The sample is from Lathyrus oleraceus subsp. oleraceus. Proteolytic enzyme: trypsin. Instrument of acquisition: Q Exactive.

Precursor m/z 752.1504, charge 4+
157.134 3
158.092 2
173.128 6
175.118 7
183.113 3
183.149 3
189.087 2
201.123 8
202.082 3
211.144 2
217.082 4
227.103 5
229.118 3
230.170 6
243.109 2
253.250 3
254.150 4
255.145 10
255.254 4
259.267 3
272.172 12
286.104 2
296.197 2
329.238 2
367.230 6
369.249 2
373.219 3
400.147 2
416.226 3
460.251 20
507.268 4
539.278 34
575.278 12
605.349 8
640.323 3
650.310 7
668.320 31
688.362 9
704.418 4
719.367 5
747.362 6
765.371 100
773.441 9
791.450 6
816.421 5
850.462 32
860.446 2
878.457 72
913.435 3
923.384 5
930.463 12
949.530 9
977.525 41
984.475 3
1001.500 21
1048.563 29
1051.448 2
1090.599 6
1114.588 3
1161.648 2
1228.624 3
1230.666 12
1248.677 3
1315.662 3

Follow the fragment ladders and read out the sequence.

The precursor has m/z 752.1504 and charge 4+, which gives a neutral mass of 3004.572 Da.

y ions: C-terminus first, starting mass water plus a proton (19.018):
y1 175.118: +156.100 = R
y2 272.172: +97.054 = P
y3 373.219: +101.047 = T
y4 460.251: +87.032 = S
y5 575.278: +115.027 = D
y6 688.362: +113.084 = L/I
y7 816.421: +128.059 = Q
y8 930.463: +114.042 = N
y9 1001.500: +71.037 = A
y10 1114.588: +113.088 = L/I
y11 1228.624: +114.036 = N
y12 1315.662: +87.038 = S
From the end of the y ladder to the whole peptide (MH+): 1689.92 = a gap, not read here

Starting from a proton (1.007), the b series reads from the N-terminus:
b1 367.230: +366.223 = H with the terminal +229.16
b3 539.278: +172.048 = possibly D + G
b4 668.320: +129.042 = E
b5 765.371: +97.051 = P
b6 878.457: +113.086 = L/I
b7 977.525: +99.068 = V
b8 1048.563: +71.038 = A
b9 1161.648: +113.085 = L/I
b10 1248.677: +87.029 = S

Between the cleavages of b 1248.677 and y 1315.662, by the precursor mass: 442.25 = a gap, not read here

Together the steps give (+229.16)-H<gap 172.048>EPLVALS<gap 442.25>SNLANQLDSTPR, with each open stretch written as its mass. Mass does not tell L from I, so L stands for either.

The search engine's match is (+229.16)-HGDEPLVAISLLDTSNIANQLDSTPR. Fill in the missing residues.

- GD: calculated 172.048, observed 172.048
- LLDT: calculated 442.243, observed 442.25
Calculated mass 3004.567 Da; observed 3004.572 Da.

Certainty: 99%
What each peak is:
765.371 → b5
878.457 → b6
977.525 → b7
539.278 → b3
850.462 → a6
668.320 → b4
1048.563 → b8
1001.500 → y9
460.251 → y4
930.463 → y8
1230.666 → b10-H2O
272.172 → y2
575.278 → y5
255.145 → y2-NH3
949.530 → a7
688.362 → y6
201.123 → int. IS
175.118 → y1
650.310 → b4-H2O
747.362 → b5-H2O
173.128 → int. IS-CO
367.230 → b1
230.170 → intact tag
227.103 → int. EP
816.421 → y7
217.082 → int. DT
984.475 → y9-NH3
183.149 → int. PL-CO
229.118 → int. LD
1114.588 → y10
913.435 → y8-NH3
373.219 → y3
640.323 → a4
183.113 → int. IS-H2O
1228.624 → y11
202.082 → int. SN
1248.677 → b10
1315.662 → y12
243.109 → int. NQ
860.446 → b6-H2O
158.092 → y1-NH3
211.144 → int. PL
189.087 → int. TS
1161.648 → b9